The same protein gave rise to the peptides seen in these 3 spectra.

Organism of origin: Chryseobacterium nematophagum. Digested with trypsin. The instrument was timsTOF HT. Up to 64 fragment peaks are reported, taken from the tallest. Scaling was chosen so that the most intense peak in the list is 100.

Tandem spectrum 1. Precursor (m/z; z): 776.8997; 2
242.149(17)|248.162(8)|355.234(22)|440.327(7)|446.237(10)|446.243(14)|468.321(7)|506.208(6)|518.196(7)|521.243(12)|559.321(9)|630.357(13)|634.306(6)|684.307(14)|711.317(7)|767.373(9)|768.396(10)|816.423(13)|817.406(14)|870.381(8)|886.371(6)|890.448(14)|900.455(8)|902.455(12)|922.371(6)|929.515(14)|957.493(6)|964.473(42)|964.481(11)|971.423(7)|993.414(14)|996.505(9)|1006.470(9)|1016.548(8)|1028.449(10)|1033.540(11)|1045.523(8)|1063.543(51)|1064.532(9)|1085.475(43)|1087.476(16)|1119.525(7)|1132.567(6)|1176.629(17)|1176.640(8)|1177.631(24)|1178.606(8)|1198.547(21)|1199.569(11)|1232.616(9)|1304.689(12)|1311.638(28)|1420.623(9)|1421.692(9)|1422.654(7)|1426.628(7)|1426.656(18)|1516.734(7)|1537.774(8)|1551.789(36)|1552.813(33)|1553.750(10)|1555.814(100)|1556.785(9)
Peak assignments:
242.149  b2+
355.234  b3+
468.321  b4+
506.208  y9-NH3++
521.243  y5+
684.307  y6+
768.396  precursor-NH3++
870.381  y7+
971.423  y8+
1028.449  y9+
1085.475  y10+
1198.547  y11+
1311.638  y12+
1421.692  y13-H2O+
1422.654  y13-NH3+
Interpretation: LQIIGGTWYGGEMK
P(correct): 99%

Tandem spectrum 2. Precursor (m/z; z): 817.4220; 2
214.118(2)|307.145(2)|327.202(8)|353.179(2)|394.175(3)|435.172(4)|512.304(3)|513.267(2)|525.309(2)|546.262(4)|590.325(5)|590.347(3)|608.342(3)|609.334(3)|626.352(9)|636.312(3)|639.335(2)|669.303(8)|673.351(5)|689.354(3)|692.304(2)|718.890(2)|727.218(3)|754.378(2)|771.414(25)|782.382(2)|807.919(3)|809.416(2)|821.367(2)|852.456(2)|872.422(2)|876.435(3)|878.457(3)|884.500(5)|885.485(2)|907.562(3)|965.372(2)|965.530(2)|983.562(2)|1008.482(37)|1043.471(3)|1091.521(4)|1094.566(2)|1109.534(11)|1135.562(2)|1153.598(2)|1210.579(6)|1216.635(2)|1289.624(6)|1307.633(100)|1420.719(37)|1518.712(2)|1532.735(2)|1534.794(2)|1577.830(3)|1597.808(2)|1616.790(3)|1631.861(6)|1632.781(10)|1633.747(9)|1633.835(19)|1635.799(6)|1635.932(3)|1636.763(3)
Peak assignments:
214.118  b2+
307.145  y2+
327.202  b3+
394.175  y3+
525.309  b5+
546.262  y9-H2O++
608.342  b6-H2O+
609.334  b6-NH3+
626.352  b6+
639.335  int. PTTPEI
669.303  y5+
782.382  y6+
852.456  b8+
965.530  b9+
1008.482  y8+
1091.521  y9-H2O+
1109.534  y9+
1210.579  y10+
1289.624  y11-H2O+
1307.633  y11+
1420.719  y12+
1633.835  precursor+
Interpretation: VNLPTTPEIFQSC[Carbamidomethyl]K
P(correct): 99%
Apparently also in the isolation window: IIGIDLGTTNSC[Carbamidomethyl]VAVM[Oxidation]EGKDPVVIPNAEGKR (4+), giving b5+ 512.304, y7+ 771.414, y8+ 884.500, y9+ 983.562

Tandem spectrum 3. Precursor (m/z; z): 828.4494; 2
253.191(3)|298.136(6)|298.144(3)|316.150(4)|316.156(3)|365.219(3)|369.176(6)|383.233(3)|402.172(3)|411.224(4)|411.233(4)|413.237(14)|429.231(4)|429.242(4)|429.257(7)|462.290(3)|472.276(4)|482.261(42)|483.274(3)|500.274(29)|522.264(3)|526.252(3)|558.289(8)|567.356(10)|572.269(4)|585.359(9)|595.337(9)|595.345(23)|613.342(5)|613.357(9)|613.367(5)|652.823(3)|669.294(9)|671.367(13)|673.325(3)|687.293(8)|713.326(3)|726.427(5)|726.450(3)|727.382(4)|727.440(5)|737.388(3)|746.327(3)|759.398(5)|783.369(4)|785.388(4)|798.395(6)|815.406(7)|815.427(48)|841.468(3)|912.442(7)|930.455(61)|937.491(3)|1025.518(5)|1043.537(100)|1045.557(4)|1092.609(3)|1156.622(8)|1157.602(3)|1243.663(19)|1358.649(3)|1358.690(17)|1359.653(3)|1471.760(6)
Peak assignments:
316.150  int. IDS
411.233  y4-H2O+
413.237  b4+
429.242  y4+
472.276  a5+
482.261  b5-H2O+
500.274  b5+
522.264  y10++
558.289  y5+
585.359  a6+
595.345  b6-H2O+
613.357  b6+
671.367  y6+
726.450  b7+
727.382  y14-H2O++
798.395  y8-NH3+
815.427  y8+
841.468  b8+
912.442  y9-H2O+
930.455  y9+
1025.518  y10-H2O+
1043.537  y10+
1156.622  y11+
1243.663  y12+
1358.690  y13+
1471.760  y14+
Interpretation: AIIDSIIDGSIENAPK
P(correct): 99%

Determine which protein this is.
Phosphoenolpyruvate carboxykinase (ATP) (pckA, A0A3M7TBK3).

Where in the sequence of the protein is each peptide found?
VNLPTTPEIFQSCK (86-99), LQIIGGTWYGGEMK (194-207), AIIDSIIDGSIENAPK (450-465).

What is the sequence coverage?
44 of 539 residues (8%).